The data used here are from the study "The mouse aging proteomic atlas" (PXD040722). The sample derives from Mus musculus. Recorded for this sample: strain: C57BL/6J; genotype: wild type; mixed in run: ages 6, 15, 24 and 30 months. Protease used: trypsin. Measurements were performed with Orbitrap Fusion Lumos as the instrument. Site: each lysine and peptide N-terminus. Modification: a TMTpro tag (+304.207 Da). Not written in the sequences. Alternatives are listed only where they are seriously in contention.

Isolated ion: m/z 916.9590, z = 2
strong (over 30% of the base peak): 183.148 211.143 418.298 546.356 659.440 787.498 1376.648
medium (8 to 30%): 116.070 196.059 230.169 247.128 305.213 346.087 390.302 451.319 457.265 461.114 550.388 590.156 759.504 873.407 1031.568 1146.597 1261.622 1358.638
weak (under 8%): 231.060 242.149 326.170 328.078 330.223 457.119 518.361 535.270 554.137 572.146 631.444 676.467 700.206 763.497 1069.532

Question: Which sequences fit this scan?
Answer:
1) LQLQEDDDDPLID (confidence 99%)

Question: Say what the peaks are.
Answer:
183.15  internal-PL-CO
211.14  internal-PL
231.06  internal-DD
242.15  internal-QL
247.13  y2
305.21  whole tag
326.17  internal-DPL
346.09  internal-DDD
390.30  a1
418.30  b1
457.27  y4
461.11  internal-DDDD
518.36  a2
546.36  b2
631.44  a3
659.44  b3
759.50  a4
787.50  b4
1031.57  b6
1146.60  b7
1261.62  b8
1358.64  b9-H2O
1376.65  b9

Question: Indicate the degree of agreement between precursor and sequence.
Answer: The deviation from the calculated m/z of 916.9579 is +1.2 ppm.

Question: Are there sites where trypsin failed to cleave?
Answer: The peptide contains none.

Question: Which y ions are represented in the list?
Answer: y2 and y4.

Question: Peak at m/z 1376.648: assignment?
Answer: mz=1376.648; ion=b9; description=the first 9 residues (LQLQEDDDD), charge 1+